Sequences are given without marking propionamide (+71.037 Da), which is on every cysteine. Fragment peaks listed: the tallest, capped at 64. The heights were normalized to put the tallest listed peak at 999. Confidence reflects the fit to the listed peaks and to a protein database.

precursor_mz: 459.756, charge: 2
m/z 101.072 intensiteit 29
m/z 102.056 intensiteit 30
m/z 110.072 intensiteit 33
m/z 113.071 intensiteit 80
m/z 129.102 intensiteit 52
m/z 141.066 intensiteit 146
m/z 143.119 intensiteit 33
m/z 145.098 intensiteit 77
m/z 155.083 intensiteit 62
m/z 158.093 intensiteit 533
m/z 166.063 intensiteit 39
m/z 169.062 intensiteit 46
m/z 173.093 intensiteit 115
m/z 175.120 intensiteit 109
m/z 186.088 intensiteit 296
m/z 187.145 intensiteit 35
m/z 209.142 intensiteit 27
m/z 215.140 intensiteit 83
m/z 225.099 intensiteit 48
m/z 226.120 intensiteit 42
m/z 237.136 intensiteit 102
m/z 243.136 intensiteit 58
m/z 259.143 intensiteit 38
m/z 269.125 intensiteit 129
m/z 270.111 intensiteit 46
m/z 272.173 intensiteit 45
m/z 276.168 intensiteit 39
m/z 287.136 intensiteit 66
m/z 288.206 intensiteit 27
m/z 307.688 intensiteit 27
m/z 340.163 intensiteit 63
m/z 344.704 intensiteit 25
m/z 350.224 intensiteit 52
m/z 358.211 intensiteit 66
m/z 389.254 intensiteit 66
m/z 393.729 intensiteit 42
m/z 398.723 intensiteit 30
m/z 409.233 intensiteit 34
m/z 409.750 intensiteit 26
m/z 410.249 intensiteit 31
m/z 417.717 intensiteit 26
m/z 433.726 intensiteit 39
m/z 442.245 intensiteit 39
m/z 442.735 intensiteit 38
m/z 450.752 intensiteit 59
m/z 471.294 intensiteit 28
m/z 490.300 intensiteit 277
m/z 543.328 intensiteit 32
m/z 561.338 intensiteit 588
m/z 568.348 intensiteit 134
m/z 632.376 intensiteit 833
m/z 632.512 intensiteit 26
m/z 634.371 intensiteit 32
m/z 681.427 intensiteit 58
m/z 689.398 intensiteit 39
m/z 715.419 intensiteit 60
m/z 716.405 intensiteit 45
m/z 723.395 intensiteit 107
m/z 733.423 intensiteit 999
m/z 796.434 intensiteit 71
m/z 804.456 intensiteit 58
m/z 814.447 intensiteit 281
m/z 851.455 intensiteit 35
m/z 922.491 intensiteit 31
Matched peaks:
m/z 175.120: y(1)
m/z 276.168: y(2)
m/z 389.254: y(3)
m/z 490.300: y(4)
m/z 561.338: y(5)
m/z 632.376: y(6)
m/z 733.423: y(7)
m/z 804.456: y(8)
m/z 186.088: b(2)
m/z 287.136: b(3)
m/z 543.328: y(5)-18
m/z 307.688: y(6)-18(2+)
m/z 715.419: y(7)-18
m/z 358.211: y(7)-18(2+)
m/z 393.729: y(8)-18(2+)
m/z 169.062: b(2)-17
m/z 269.125: b(3)-18
m/z 270.111: b(3)-17
m/z 340.163: b(4)-18
m/z 158.093: a(2)
m/z 259.143: a(3)
m/z 450.752: precursor-18(2+)
m/z 145.098: internal AT-28
m/z 155.083: internal AT-18
m/z 173.093: internal AT
m/z 187.145: internal TL-28
m/z 215.140: internal TL
Hits:
1) NATAATLTR (confidence 0.99)
Modifications: none | Monoisotopic mass: 917.4930 Da | Matched intensity: 71% | From protein: Glutamate synthase domain-containing protein 2 (SAMN02745219_02632, A0A1M6JKA8) | Precursor neutral mass: 917.497 Da | Residues the ladder does not order: none

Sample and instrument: This one is from Desulfofundulus sp. TPOSR. Sample conditions: strain: TPOSR (DSM 110707); genome: GCF_011393055.1; material: cells; treatment: lactate (20 mM) as electron donor; time: mid-exponential phase. The proteins underwent trypsin digestion. Acquisition details: instrument Orbitrap Exploris 480, fragmentation HCD.